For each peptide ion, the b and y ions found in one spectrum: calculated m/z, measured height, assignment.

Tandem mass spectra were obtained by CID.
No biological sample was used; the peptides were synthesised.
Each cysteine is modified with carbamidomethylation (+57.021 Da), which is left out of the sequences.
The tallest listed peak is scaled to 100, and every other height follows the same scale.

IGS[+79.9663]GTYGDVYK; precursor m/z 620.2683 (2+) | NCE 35
310.176[40] <y2>
338.111[25] <b3>
372.682[2] <y6(2+)>
395.133[1] <b4>
409.245[42] <y3>
451.716[1] <y8(2+)>
496.180[9] <b5>
524.271[11] <y4>
535.216[6] <y9(2+)>
563.726[15] <y10(2+)>
581.293[74] <y5>
659.244[10] <b6>
716.265[3] <b7>
744.356[100] <y6>
831.292[17] <b8>
845.404[27] <y7>
902.425[52] <y8>
930.360[7] <b9>
1069.424[22] <y9>
1093.424[11] <b10>
1126.445[33] <y10>

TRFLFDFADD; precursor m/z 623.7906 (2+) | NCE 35
249.072[17] <y2>
258.156[4] <b2>
320.109[7] <y3>
405.224[3] <b3>
464.240[13] <b7(2+)>
467.177[11] <y4>
499.758[15] <b8(2+)>
518.309[25] <b4>
557.272[100] <b9(2+)>
573.267[4] <y9(2+)>
582.204[17] <y5>
665.377[33] <b5>
729.273[15] <y6>
780.404[20] <b6>
842.357[3] <y7>
927.472[27] <b7>
989.425[9] <y8>
998.509[47] <b8>
1113.536[5] <b9>

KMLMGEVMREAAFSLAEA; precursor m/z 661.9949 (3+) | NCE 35
219.098[2] <y2>
290.135[2] <y3>
403.219[2] <y4>
490.251[5] <y5>
538.774[1] <b9(2+)>
561.289[6] <b5>
598.292[2] <y11(2+)>
603.296[5] <b10(2+)>
637.319[5] <y6>
638.814[6] <b11(2+)>
647.827[2] <y12(2+)>
674.333[13] <b12(2+)>
708.356[1] <y7>
740.859[1] <y14(2+)>
747.867[26] <b13(2+)>
791.383[21] <b14(2+)>
847.925[61] <b15(2+)>
883.444[100] <b16(2+)>
928.441[1] <y17(2+)>
947.965[30] <b17(2+)>

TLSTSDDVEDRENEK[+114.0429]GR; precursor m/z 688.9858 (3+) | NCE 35
215.139[3] <b2>
501.757[1] <y7(2+)>
673.326[1] <y10(2+)>
730.840[2] <y11(2+)>
788.353[4] <y12(2+)>
831.869[9] <y13(2+)>
882.393[5] <y14(2+)>
917.409[4] <b15(2+)>
925.909[100] <y15(2+)>

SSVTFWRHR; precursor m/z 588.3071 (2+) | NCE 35
175.071[37] <b2>
274.140[3] <b3>
312.178[46] <y2>
327.683[5] <y4(2+)>
375.187[10] <b4>
401.217[9] <y5(2+)>
451.741[26] <y6(2+)>
468.279[11] <y3>
501.251[21] <b8(2+)>
522.256[6] <b5>
544.791[10] <y8(2+)>
654.358[12] <y4>
708.335[3] <b6>
801.427[7] <y5>
864.436[50] <b7>
902.474[4] <y6>
1001.543[100] <y7>

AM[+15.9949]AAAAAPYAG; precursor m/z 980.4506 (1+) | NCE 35
361.154[2] <b4>
407.193[9] <y4>
432.191[5] <b5>
478.230[12] <y5>
503.228[17] <b6>
549.267[3] <y6>
574.265[100] <b7>
620.304[3] <y7>
671.318[2] <b8>
691.341[2] <y8>
762.378[3] <y9>
834.381[23] <b9>
905.419[75] <b10>

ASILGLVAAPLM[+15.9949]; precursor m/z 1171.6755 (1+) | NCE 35
376.190[7] <y3>
447.227[10] <y4>
518.264[4] <y5>
555.350[2] <b6>
617.333[3] <y6>
654.419[9] <b7>
725.456[16] <b8>
787.438[2] <y8>
796.493[100] <b9>
893.545[3] <b10>
900.522[3] <y9>
1006.630[16] <b11>

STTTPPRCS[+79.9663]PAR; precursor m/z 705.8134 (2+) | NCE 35
343.209[38] <y3>
462.199[30] <y7(2+)>
510.207[2] <y4>
510.726[56] <y8(2+)>
534.713[2] <b9(2+)>
561.250[14] <y9(2+)>
583.239[2] <b10(2+)>
585.288[1] <b6>
611.774[100] <y10(2+)>
618.758[2] <b11(2+)>
662.297[5] <y11(2+)>
670.238[7] <y5>
741.389[4] <b7>
826.339[2] <y6>
901.420[5] <b8>
923.392[6] <y7>
1020.444[22] <y8>
1068.418[4] <b9>
1121.492[1] <y9>
1236.508[6] <b11>

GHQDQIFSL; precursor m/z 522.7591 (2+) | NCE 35
219.134[51] <y2>
366.202[38] <y3>
413.696[13] <b7(2+)>
438.173[2] <b4>
457.212[84] <b8(2+)>
479.286[11] <y4>
566.232[16] <b5>
679.316[65] <b6>
826.384[100] <b7>
913.416[15] <b8>

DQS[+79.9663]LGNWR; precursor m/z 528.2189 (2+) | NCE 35
175.119[18] <y1>
244.093[47] <b2>
266.635[5] <y4(2+)>
323.177[3] <y5(2+)>
361.198[35] <y2>
406.676[10] <y6(2+)>
411.091[26] <b3>
470.705[100] <y7(2+)>
475.241[30] <y3>
532.263[10] <y4>
581.197[10] <b5>
645.347[45] <y5>
695.240[12] <b6>
812.345[92] <y6>
881.319[12] <b7>

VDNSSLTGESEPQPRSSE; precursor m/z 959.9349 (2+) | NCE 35
478.226[1] <y4>
503.210[1] <b5>
575.278[59] <y5>
616.294[3] <b6>
703.337[2] <y6>
717.341[3] <b7>
774.363[2] <b8>
795.866[3] <y15(2+)>
799.376[4] <b15(2+)>
800.390[100] <y7>
842.892[5] <b16(2+)>
852.887[5] <y16(2+)>
886.408[18] <b17(2+)>
903.405[9] <b9>
929.432[19] <y8>
990.437[4] <b10>
1016.464[32] <y9>
1119.480[26] <b11>
1145.507[8] <y10>
1202.528[35] <y11>
1303.576[30] <y12>
1344.591[31] <b13>
1416.660[7] <y13>
1503.692[5] <y14>
1590.724[1] <y15>
1597.745[1] <b15>

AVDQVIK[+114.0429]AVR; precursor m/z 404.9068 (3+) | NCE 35
171.113[13] <b2>
175.119[3] <y1>
274.187[4] <y2>
286.140[2] <b3>
294.185[26] <y4(2+)>
345.224[11] <y3>
350.727[16] <y5(2+)>
414.198[1] <b4>
434.748[3] <b7(2+)>
464.290[5] <y7(2+)>
513.267[9] <b5>
521.804[100] <y8(2+)>
571.338[7] <y9(2+)>
587.362[7] <y4>
626.351[5] <b6>
700.446[3] <y5>
799.515[2] <y6>
868.489[2] <b7>